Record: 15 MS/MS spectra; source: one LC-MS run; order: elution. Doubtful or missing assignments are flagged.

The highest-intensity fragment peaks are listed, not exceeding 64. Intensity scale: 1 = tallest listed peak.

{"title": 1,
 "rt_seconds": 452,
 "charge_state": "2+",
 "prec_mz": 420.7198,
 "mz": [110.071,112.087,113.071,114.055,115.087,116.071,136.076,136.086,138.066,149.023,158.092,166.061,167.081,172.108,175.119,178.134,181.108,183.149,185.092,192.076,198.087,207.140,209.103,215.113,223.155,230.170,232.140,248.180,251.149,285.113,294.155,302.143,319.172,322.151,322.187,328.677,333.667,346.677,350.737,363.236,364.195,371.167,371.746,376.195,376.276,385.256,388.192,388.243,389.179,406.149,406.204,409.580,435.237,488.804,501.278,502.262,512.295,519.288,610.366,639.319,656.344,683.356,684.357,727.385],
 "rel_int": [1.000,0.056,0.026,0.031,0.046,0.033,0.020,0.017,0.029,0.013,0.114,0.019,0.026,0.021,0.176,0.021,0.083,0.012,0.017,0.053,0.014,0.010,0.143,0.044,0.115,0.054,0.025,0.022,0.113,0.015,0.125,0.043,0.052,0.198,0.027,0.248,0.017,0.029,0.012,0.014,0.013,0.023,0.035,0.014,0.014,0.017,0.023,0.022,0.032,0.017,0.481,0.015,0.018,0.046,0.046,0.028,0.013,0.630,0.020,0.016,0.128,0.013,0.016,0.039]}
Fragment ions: 110.071 imm. H, 112.087 imm. R-NH3, 114.055 b1, 158.092 y1-NH3, 167.081 b2-H2O, 175.119 y1, 181.108 internal AH-CO, 185.092 b2, 209.103 internal AH, 215.113 y2-NH3, 223.155 internal HL-CO, 232.140 y2, 251.149 internal HL, 294.155 a3, 302.143 y3-NH3, 319.172 y3, 322.151 b3, 322.187 internal AHL, 328.677 y6 2+, 333.667 b7 2+, 364.195 y7 2+, 388.192 y4-H2O, 389.179 y4-NH3, 406.204 y4, 435.237 b4, 501.278 y5-H2O, 502.262 y5-NH3, 519.288 y5, 639.319 y6-NH3, 656.344 y6, 727.385 y7
Suggested sequence: [Acetyl]-AAHLSSGR
Confidence: confident, 99%
Explained intensity: 85% | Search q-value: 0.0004 | Protein match: Vacuolar protein sorting-associated protein 33A (VPS33A, A0A8V0ZXT5)

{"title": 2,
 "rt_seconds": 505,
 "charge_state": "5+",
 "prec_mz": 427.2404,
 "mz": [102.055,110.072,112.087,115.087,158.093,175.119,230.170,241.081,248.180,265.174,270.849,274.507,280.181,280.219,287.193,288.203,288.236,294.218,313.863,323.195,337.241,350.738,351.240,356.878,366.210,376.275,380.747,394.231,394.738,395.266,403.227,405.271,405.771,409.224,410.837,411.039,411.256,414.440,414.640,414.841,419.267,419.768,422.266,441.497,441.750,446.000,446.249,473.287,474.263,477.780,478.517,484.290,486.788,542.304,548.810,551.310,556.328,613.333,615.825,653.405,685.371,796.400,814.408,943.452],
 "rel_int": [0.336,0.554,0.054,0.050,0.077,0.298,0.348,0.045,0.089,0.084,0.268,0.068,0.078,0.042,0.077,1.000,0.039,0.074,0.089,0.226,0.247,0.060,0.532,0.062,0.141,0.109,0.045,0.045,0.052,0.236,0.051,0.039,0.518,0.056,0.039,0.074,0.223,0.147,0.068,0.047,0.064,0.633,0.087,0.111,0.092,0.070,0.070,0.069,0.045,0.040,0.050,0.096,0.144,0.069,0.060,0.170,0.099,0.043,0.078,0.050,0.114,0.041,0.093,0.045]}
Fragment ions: 102.055 imm. E, 110.072 imm. H, 112.087 imm. R-NH3, 158.093 y1-NH3, 175.119 y1, 230.170 intact tag, 280.181 b3 3+, 288.203 y2, 294.218 b1 2+, 323.195 b4 3+, 351.240 b2 2+, 366.210 b5 3+, 380.747 y4 2+, 403.227 y3, 409.224 b6 3+, 411.256 b3-NH3 2+, 414.440 precursor-CH4SO 5+, 414.640 precursor-CH4SO 5+ M+1, 414.841 precursor-CH4SO 5+ M+2, 419.768 b3 2+, 484.290 b4 2+, 548.810 b5 2+, 613.333 b6 2+
Suggested sequence: [TMT6plex]-K[TMT6plex]NHEEEM[Oxidation]K[TMT6plex]DLR
Confidence: confident, 99%
Explained intensity: 57% | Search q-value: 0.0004 | Protein match: Keratin, type I cytoskeletal 10 (KRT10, P13645)

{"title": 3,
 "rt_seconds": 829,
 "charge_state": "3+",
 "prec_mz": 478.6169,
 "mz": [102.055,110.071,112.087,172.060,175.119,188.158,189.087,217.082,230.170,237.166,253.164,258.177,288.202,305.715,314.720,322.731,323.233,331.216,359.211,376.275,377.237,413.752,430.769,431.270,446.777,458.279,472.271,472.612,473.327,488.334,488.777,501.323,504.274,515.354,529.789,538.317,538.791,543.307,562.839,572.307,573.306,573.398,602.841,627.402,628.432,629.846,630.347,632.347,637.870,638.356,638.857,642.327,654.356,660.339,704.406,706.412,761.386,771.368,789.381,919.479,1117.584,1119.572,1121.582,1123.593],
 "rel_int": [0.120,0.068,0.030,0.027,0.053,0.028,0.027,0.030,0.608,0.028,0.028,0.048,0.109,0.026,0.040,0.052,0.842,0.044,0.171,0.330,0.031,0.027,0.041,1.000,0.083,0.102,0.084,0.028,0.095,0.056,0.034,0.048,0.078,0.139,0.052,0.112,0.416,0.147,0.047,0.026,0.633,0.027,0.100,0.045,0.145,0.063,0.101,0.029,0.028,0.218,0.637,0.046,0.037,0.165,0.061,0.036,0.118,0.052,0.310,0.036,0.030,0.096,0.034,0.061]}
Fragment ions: 102.055 imm. E, 112.087 imm. R-NH3, 189.087 internal SE-CO, 217.082 internal SE, 230.170 intact tag, 258.177 y2-NH3 2+, 314.720 y3-NH3 2+, 323.233 y3 2+, 331.216 a1, 359.211 b1, 376.275 y1, 431.270 y5 2+, 458.279 b2, 472.612 precursor-H2O 3+, 515.354 y2-NH3, 529.789 b7 2+, 538.317 y7 2+, 573.306 b3, 628.432 y3-NH3, 632.347 a4, 642.327 b4-H2O, 660.339 b4, 761.386 a5, 771.368 b5-H2O, 789.381 b5
Suggested sequence: [TMT6plex]-EVDSELRK[TMT6plex]
Confidence: confident, 99%
Explained intensity: 62% | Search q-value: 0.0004 | Protein match: RNA polymerase II-associated protein 3 (RPAP3, Q5ZKQ3)

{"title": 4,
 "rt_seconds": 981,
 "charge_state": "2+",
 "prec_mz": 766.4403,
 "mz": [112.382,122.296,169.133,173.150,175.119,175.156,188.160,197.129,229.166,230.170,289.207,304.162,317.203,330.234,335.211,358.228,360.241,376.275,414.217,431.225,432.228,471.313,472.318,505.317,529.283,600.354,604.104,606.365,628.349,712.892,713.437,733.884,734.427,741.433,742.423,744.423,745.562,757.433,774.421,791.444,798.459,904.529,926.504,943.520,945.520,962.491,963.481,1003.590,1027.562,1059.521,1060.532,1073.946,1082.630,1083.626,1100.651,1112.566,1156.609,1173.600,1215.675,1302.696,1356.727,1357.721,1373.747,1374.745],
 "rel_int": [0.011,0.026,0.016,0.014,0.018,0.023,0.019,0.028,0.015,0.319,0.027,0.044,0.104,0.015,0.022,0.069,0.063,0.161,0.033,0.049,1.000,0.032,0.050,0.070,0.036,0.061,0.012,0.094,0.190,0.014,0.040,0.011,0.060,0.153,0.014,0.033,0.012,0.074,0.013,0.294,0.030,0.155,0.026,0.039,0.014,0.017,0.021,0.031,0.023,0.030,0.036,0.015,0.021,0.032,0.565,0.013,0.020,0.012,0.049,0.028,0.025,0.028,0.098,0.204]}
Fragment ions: 169.133 internal PV-CO, 197.129 internal PV, 230.170 intact tag, 289.207 a1, 317.203 b1, 376.275 y1, 414.217 b2-H2O, 432.228 b2, 505.317 y2, 529.283 b3, 600.354 a4, 606.365 y3, 628.349 b4, 713.437 a5, 734.427 y4, 741.433 b5, 757.433 precursor-H2O 2+, 774.421 y5-NH3, 791.444 y5, 798.459 b6, 904.529 y6, 1003.590 y7, 1027.562 b8, 1082.630 y8-H2O, 1083.626 y8-NH3, 1100.651 y8, 1156.609 b9, 1215.675 y9
Suggested sequence: [TMT6plex]-SDPVIGQTEK[TMT6plex]
Confidence: confident, 99%
Explained intensity: 76% | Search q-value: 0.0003

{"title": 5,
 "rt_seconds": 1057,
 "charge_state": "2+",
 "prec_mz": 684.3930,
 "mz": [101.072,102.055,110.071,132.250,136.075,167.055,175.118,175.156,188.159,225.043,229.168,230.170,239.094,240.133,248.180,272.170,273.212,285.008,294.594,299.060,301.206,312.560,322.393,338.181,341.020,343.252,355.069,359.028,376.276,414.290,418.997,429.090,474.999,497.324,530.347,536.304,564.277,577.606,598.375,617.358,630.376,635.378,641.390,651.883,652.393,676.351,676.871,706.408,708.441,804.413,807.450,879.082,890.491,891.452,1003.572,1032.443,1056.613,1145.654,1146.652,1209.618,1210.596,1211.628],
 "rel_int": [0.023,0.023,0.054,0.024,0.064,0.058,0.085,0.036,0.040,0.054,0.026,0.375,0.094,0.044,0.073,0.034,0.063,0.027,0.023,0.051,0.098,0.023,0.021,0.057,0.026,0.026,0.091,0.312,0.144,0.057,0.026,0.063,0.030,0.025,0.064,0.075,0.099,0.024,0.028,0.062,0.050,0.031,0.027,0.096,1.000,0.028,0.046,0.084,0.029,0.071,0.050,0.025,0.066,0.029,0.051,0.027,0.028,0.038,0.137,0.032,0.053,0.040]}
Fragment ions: 230.170 intact tag, 273.212 a1, 301.206 b1, 376.276 y1, 414.290 b2, 497.324 b3-CH4SO, 536.304 y2, 598.375 b4-CH4SO, 617.358 y3-H2O, 635.378 y3, 652.393 precursor-CH4SO 2+, 706.408 y4, 807.450 y5, 890.491 y6-CH4SO, 1003.572 y7-CH4SO
Suggested sequence: [TMT6plex]-ALM[Oxidation]TAVC[Carbamidomethyl]K[TMT6plex]
Confidence: fairly confident, 90%
Explained intensity: 47% | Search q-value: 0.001 | Protein match: Eukaryotic translation initiation factor 4 gamma 3 (EIF4G3, A0A8V0ZAW7)

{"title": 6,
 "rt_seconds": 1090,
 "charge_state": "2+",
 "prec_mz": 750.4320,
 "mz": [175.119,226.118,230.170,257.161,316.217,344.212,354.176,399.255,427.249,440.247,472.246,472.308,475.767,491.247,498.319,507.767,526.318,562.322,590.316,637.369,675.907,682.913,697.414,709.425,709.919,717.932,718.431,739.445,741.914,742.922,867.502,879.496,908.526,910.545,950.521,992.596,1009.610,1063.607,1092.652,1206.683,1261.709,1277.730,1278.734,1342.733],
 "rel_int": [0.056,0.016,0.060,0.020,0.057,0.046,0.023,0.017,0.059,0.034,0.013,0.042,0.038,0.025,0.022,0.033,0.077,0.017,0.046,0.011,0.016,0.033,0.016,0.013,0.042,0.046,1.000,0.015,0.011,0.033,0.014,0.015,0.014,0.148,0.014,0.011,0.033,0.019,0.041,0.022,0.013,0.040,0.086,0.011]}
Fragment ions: 175.119 y1, 230.170 intact tag, 257.161 y2-NH3, 316.217 a1, 344.212 b1, 427.249 b2-CH4SO, 491.247 b2, 526.318 b3-CH4SO, 562.322 a3, 590.316 b3, 718.431 precursor-CH4SO 2+, 741.914 precursor-NH3 2+, 910.545 y8, 950.521 b7-CH4SO, 1009.610 y9, 1063.607 b8-CH4SO, 1092.652 y10-CH4SO
Suggested sequence: [TMT6plex]-NM[Oxidation]VPQQALVVR
Confidence: fairly confident, 90%
Explained intensity: 72% | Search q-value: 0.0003 | Protein match: Sodium/potassium-transporting ATPase subunit alpha-1 (ATP1A1, P09572)

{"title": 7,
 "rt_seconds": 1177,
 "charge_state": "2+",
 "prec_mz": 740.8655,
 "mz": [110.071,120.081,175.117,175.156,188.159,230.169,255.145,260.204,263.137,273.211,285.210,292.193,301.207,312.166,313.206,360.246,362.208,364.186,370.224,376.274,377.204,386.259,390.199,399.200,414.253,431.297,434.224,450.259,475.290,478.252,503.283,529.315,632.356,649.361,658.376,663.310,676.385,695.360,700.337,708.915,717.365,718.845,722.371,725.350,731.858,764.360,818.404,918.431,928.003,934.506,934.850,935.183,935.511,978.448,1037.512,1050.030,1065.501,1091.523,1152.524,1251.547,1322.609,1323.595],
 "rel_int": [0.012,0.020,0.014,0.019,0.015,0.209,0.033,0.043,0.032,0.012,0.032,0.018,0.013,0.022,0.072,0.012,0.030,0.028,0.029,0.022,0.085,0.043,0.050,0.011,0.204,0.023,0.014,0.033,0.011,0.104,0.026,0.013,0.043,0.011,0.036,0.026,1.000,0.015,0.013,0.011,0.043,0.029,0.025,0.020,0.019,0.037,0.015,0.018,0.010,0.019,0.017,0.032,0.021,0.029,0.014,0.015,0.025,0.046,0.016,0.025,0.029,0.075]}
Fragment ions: 120.081 imm. F, 175.117 y1, 230.169 intact tag, 255.145 y2-NH3, 312.166 y3-NH3, 362.208 a1, 390.199 b1, 399.200 y4-NH3, 475.290 a2, 503.283 b2, 663.310 b3, 700.337 y7-NH3, 717.365 y7, 731.858 precursor-H2O 2+, 764.360 b4, 818.404 y8, 918.431 b6, 978.448 y9, 1037.512 a7, 1065.501 b7, 1091.523 y10, 1152.524 b8
Suggested sequence: [TMT6plex]-C[Carbamidomethyl]LC[Carbamidomethyl]TPGFSGPR
Confidence: confident, 99%
Explained intensity: 24% | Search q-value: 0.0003

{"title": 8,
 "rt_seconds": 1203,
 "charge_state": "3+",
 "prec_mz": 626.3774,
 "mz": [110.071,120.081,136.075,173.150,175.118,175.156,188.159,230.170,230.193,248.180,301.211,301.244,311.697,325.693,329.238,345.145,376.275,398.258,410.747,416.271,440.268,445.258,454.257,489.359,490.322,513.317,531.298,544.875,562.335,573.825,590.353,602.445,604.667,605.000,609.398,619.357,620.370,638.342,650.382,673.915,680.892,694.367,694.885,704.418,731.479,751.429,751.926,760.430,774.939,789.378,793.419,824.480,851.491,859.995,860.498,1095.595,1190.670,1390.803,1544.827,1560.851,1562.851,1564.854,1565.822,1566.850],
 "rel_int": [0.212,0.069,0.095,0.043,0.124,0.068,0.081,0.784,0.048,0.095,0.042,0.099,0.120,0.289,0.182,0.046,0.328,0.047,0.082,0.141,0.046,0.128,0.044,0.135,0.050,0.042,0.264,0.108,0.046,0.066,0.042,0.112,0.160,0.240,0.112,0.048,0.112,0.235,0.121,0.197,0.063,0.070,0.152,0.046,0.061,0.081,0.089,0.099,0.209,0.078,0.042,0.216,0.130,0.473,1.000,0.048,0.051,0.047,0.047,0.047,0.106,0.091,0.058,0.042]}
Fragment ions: 230.170 intact tag, 301.244 a1, 329.238 b1, 376.275 y1, 398.258 b2-H2O, 416.271 b2, 489.359 y2, 531.298 b3, 544.875 y5 2+, 573.825 b6 2+, 602.445 y3, 609.398 y6 2+, 620.370 precursor-H2O 3+, 638.342 b7 2+, 673.915 y7 2+, 694.885 b8 2+, 731.479 y4, 751.429 b9 2+, 751.926 b9 2+ M+1, 774.939 y9 2+, 789.378 b5
Suggested sequence: [TMT6plex]-VSDEEK[TMT6plex]ELIK[TMT6plex]
Confidence: confident, 99%
Explained intensity: 42% | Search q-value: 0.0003 | Protein match: non-specific serine/threonine protein kinase (SLK, E1BQV7)

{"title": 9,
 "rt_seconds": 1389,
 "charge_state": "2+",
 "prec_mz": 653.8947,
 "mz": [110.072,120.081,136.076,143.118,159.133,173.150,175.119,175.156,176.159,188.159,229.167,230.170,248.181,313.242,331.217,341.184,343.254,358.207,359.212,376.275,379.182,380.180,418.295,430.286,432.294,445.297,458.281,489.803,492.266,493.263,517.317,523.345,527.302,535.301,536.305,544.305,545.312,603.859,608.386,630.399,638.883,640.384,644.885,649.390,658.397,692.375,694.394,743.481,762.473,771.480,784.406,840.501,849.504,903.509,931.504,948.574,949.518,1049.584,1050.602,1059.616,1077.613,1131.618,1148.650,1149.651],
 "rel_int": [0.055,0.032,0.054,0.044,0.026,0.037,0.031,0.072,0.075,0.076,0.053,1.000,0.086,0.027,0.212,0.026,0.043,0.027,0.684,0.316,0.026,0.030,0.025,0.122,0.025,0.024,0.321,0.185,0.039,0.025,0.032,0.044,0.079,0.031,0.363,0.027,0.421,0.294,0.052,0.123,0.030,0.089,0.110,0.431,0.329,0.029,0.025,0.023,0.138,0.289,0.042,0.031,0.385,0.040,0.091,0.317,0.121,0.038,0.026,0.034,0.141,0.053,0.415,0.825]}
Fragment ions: 230.170 intact tag, 331.217 a1, 359.212 b1, 376.275 y1, 430.286 a2, 458.281 b2, 517.317 a3, 527.302 b3-H2O, 536.305 y2, 545.312 b3, 630.399 a4, 640.384 b4-H2O, 644.885 precursor-H2O 2+, 649.390 y3, 658.397 b4, 743.481 a5, 762.473 y4, 771.480 b5, 849.504 y5, 931.504 b6, 948.574 y6
Suggested sequence: [TMT6plex]-EVSILC[Carbamidomethyl]K[TMT6plex]
Confidence: confident, 99%
Explained intensity: 63% | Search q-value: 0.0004 | Protein match: Serine/threonine-protein phosphatase 6 regulatory ankyrin repeat subunit B (ANKRD44, Q5F478)

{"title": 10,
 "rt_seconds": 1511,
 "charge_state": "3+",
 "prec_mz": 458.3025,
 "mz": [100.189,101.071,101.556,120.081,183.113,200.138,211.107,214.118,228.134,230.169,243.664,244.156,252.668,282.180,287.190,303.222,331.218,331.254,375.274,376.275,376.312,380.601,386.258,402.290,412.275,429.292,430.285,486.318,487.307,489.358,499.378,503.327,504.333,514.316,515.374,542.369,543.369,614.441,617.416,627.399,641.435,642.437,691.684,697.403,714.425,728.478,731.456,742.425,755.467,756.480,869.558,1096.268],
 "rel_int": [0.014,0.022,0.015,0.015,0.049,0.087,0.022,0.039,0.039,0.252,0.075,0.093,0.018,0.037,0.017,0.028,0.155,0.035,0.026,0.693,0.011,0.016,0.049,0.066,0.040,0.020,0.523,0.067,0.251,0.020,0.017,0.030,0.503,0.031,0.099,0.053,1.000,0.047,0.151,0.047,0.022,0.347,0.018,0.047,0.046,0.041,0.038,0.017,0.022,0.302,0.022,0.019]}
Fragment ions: 101.071 imm. Q, 200.138 internal NL-CO, 214.118 internal VN, 228.134 internal NL, 230.169 intact tag, 244.156 y2-NH3 2+, 252.668 y2 2+, 303.222 a1, 331.218 b1, 376.275 y1, 402.290 a2, 412.275 b2-H2O, 430.285 b2, 486.318 y2-H2O, 487.307 y2-NH3, 504.333 y2, 515.374 a3, 543.369 b3, 614.441 a4, 617.416 y3, 642.437 b4, 731.456 y4, 756.480 b5, 869.558 b6
Suggested sequence: [TMT6plex]-TVLVNLQK[TMT6plex]
Confidence: confident, 99%
Explained intensity: 85% | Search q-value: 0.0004 | Protein match: Dipeptidyl peptidase 1 (CTSC, A0A8V0XNR7)

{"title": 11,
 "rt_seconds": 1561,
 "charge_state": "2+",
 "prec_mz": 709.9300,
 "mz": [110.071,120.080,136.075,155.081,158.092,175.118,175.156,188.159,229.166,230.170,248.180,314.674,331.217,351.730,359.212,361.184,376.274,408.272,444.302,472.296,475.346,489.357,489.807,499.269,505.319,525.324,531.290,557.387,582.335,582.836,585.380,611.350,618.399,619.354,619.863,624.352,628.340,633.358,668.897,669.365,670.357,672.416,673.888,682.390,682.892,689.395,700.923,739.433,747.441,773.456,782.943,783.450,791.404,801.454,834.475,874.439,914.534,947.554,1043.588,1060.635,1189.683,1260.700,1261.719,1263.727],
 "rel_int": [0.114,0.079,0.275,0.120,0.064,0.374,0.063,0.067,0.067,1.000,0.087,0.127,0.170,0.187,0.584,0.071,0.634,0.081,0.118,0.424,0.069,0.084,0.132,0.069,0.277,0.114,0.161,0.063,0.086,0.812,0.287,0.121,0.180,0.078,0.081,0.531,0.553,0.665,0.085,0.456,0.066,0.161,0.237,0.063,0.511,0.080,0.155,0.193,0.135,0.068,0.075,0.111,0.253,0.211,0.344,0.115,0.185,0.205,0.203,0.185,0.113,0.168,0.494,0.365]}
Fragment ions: 230.170 intact tag, 331.217 a1, 359.212 b1, 376.274 y1, 444.302 a2, 472.296 b2, 505.319 y2, 557.387 a3, 585.380 b3, 618.399 y3, 672.416 b4, 700.923 precursor-H2O 2+, 747.441 y4, 773.456 a5, 783.450 b5-H2O, 801.454 b5, 834.475 y5, 914.534 b6, 947.554 y6, 1043.588 b7, 1060.635 y7
Suggested sequence: [TMT6plex]-EIISELEK[TMT6plex]
Confidence: leaning, 80%
Alternative assignments: [TMT6plex]-EILSEIEK[TMT6plex] (doubtful, 20%)
Mass alone cannot separate the I and L versions.

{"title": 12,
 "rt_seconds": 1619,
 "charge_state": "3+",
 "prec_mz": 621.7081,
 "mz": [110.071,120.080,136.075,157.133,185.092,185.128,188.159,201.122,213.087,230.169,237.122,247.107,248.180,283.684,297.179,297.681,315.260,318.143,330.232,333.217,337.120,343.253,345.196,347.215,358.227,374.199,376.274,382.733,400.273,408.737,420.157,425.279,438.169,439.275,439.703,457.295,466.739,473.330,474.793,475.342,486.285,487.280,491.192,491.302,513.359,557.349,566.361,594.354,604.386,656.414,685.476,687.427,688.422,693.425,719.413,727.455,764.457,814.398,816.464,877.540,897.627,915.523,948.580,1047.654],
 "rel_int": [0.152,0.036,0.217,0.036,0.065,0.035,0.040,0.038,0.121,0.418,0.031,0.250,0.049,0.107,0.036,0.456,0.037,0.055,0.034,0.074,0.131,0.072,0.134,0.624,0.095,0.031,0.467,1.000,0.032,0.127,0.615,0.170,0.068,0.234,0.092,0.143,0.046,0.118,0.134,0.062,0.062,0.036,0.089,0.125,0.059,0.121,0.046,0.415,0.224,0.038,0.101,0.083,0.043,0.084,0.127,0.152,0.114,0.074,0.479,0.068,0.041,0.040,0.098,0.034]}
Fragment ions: 110.071 imm. H, 157.133 internal AI-CO, 185.092 internal PD-CO, 185.128 internal AI, 213.087 internal PD, 230.169 intact tag, 297.681 b3 2+, 315.260 a1, 343.253 b1, 347.215 b4 2+, 376.274 y1, 382.733 b5 2+, 408.737 y5 2+, 439.275 b6 2+, 457.295 b2, 474.793 b7 2+, 491.302 y2, 566.361 a3, 594.354 b3, 604.386 y3, 693.425 b4, 719.413 y4, 764.457 b5, 816.464 y5, 877.540 b6, 948.580 b7, 1047.654 b8
Suggested sequence: [TMT6plex]-LNHVAIAVPDLDK[TMT6plex]
Confidence: confident, 99%
Explained intensity: 63% | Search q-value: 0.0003 | Protein match: Methylmalonyl-CoA epimerase, mitochondrial (MCEE, A0A8V1A245)

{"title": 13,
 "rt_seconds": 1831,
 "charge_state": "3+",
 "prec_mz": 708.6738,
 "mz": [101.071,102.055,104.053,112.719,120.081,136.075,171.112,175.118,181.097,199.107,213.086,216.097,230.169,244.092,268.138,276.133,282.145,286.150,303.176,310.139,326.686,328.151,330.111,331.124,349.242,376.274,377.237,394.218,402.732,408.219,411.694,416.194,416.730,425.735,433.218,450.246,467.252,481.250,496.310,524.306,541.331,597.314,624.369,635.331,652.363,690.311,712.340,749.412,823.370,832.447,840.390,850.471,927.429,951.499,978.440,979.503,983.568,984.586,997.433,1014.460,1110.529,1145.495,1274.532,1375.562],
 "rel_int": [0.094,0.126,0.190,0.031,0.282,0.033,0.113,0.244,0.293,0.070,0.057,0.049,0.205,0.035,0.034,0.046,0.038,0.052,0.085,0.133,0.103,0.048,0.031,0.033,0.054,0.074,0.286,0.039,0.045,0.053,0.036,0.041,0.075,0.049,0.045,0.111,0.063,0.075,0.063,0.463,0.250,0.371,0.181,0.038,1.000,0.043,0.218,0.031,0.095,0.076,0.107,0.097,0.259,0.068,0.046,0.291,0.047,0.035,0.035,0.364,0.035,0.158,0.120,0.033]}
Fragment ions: 101.071 imm. Q, 102.055 imm. E, 104.053 imm. M, 120.081 imm. F, 171.112 internal PT-CO, 175.118 y1, 181.097 internal PT-H2O, 199.107 internal PT, 216.097 internal SQ, 230.169 intact tag, 244.092 internal QD, 276.133 internal FQ, 286.150 y2-NH3, 303.176 y2, 310.139 internal PTE-H2O, 328.151 internal PTE, 331.124 internal SQD, 349.242 a1, 377.237 b1, 411.694 y6-H2O 2+, 433.218 y3-NH3, 450.246 y3, 496.310 a2, 524.306 b2, 597.314 y4, 624.369 a3, 635.331 b3-NH3, 652.363 b3, 712.340 y5, 749.412 b4, 823.370 y6-NH3, 832.447 b5-H2O, 840.390 y6, 850.471 b5, 927.429 y7, 979.503 b6, 997.433 y8-NH3, 1014.460 y8, 1145.495 y9, 1274.532 y10
Suggested sequence: [TMT6plex]-FFQPTEMSSQDFFQR
Confidence: confident, 99%
Explained intensity: 83% | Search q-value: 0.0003

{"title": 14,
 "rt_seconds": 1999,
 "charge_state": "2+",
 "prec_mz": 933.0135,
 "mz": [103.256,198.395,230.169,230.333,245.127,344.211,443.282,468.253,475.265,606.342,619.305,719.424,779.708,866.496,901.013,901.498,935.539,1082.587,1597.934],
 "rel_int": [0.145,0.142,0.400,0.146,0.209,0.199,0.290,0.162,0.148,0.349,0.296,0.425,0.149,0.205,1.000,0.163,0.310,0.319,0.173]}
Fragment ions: 230.169 intact tag, 344.211 b1, 443.282 b2, 606.342 b3, 719.424 b4, 866.496 b5, 901.013 precursor-CH4SO 2+
Suggested sequence: [TMT6plex]-NVYIFPGIPALM[Oxidation]ER
Confidence: fairly confident, 90%
Explained intensity: 55% | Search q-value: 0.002 | Protein match: FAD synthase (FLAD1, A0A8V1AB50)

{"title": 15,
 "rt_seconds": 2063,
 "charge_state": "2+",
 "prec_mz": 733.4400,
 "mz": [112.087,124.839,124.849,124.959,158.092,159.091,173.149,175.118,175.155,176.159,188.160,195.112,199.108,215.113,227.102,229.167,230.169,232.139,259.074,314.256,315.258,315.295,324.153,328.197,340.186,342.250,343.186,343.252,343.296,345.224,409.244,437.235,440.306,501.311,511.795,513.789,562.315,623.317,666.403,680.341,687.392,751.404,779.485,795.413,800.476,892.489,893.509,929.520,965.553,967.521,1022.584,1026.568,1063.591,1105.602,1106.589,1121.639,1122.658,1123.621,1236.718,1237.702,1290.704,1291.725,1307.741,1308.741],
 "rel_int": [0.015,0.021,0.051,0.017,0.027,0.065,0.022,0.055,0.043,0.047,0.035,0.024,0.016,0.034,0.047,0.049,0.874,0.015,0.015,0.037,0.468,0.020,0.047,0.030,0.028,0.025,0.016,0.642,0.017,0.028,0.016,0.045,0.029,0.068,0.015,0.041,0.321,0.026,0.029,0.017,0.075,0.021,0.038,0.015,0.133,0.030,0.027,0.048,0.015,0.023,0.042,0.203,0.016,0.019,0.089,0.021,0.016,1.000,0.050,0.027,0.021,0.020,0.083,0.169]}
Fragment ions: 112.087 imm. R-NH3, 158.092 y1-NH3, 159.091 imm. W, 175.118 y1, 195.112 internal PP, 199.108 internal PE-CO, 215.113 y2-NH3, 227.102 internal PE, 230.169 intact tag, 232.139 y2, 315.258 a1, 324.153 internal PPE, 328.197 y3-NH3, 340.186 internal PEL, 343.252 b1, 345.224 y3, 437.235 internal PPEL, 440.306 b2, 501.311 y5, 513.789 y9 2+, 562.315 y10 2+, 623.317 internal PPELW, 666.403 b4, 680.341 internal PPELWG, 687.392 y6, 779.485 b5, 800.476 y7, 929.520 y8, 965.553 b6, 1022.584 b7, 1026.568 y9, 1105.602 y10-H2O, 1106.589 y10-NH3, 1123.621 y10
Suggested sequence: [TMT6plex]-LPPELWGVLGR
Confidence: confident, 99%
Explained intensity: 83% | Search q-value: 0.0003 | Protein match: Calpain small subunit (O42134)

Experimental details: Species of origin: Gallus gallus. The study examines how reticuloendotheliosis virus infection changes the proteome of the chicken bursa of Fabricius over time. Uninfected control chickens were compared with chickens 7, 14, 21 and 28 days after intraperitoneal infection, three chickens per group, using TMT labelling with all groups pooled in each multiplexed set. Experimental condition: strain: specific-pathogen-free chicken; material: bursa of Fabricius; fraction: 5. The digestion used trypsin. Spectra from Q Exactive Plus, fragmentation method HCD.